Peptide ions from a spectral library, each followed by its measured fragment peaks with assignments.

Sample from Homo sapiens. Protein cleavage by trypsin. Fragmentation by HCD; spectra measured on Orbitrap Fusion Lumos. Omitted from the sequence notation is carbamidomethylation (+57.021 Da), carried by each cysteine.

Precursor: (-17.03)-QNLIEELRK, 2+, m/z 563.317
674.384/999 [y5], 325.154/602, 339.166/563 [b3], 136.076/489, 129.102/403 [y1-H2O], 120.081/371, 311.172/363 [a3], 774.412/359, 787.462/296 [y6], 133.086/279,
545.344/278 [y4], 196.112/263, 215.140/247, 416.296/214 [y3], 199.179/203, 175.119/175, 110.072/167, 102.055/153 [imm. E], 656.372/150 [y5-H2O], 424.255/149 [a4],
147.113/144 [y1], 546.285/136, 602.362/123, 177.112/121, 143.118/89, 303.214/68 [y2], 243.133/64, 353.150/62, 288.203/57, 101.071/56 [imm. Q],
657.367/55, 130.086/51 [y1-NH3], 407.226/50, 226.082/49 [b2], 207.112/48, 112.088/44 [imm. R-NH3], 528.278/43 [int(EELR)], 219.121/41, 131.070/39, 452.251/38 [b4],
294.145/34, 130.065/33, 107.049/31
Match probability: 99%

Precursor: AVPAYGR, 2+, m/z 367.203
143.118/999 [a2], 466.241/850 [y4], 563.294/765 [y5], 395.204/597 [y3], 141.102/457 [int(PA-CO)], 282.151/440 [y5++], 169.097/380 [int(PA)], 175.119/303 [y1], 171.113/244 [b2], 129.103/187,
145.097/187, 136.076/147 [imm. Y], 147.113/111, 618.323/104, 561.336/100, 232.141/97 [y2], 120.081/84, 158.093/84 [y1-NH3], 110.072/82, 416.262/79,
173.129/75, 531.289/70, 201.123/68, 215.114/67 [y2-NH3], 361.221/67, 173.092/63, 130.086/57, 112.087/40 [imm. R-NH3], 373.208/38, 378.176/34 [y3-NH3],
197.128/33 [int(VP)], 101.072/32, 546.269/31 [y5-NH3], 102.056/29, 332.160/29 [int(PAY)], 189.086/29, 545.287/28, 115.087/25, 462.266/23, 262.148/22,
129.111/22, 127.087/21, 261.122/21, 131.118/21
Match probability: 99%